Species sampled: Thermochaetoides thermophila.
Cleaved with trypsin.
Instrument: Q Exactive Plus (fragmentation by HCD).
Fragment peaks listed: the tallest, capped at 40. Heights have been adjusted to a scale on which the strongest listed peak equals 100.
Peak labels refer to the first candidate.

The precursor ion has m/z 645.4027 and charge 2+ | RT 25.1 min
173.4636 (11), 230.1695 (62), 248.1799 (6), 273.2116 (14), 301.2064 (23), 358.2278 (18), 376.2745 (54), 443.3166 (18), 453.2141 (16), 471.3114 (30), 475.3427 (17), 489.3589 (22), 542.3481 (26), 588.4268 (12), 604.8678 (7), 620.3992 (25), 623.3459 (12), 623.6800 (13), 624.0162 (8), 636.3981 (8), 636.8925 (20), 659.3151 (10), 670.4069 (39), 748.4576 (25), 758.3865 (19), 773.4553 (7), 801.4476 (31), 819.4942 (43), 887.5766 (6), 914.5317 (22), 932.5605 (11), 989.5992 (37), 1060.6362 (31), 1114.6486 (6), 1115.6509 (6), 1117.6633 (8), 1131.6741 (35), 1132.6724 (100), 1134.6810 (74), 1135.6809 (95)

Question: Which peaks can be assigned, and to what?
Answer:
- 376.2745: y1 +K[TMT6plex]
- 489.3589: y2 +L
- 620.3992: y3 +M
- 748.4576: y4 +Q
- 819.4942: y5 +A
- 989.5992: y7 +GL
- 301.2064: b1 +[TMT6plex]-A
- 358.2278: b2 +G
- 471.3114: b3 +L
- 542.3481: b4 +A
- 670.4069: b5 +Q
- 801.4476: b6 +M
- 914.5317: b7 +L
- 273.2116: a1
- 443.3166: a3
- 773.4553: a6
- 636.3981: precursor-H2O 2+
- 636.8925: precursor-NH3 2+
- 230.1695: intact tag

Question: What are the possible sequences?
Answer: [TMT6plex]-AGLAQMLK[TMT6plex]
Reliability: 0.99

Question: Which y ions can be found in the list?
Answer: y1, y2, y3, y4, y5 and y7.

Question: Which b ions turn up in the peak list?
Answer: b1, b2, b3, b4, b5, b6 and b7.

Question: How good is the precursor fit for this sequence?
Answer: The error is -2.7 ppm relative to the theoretical m/z of 645.4044.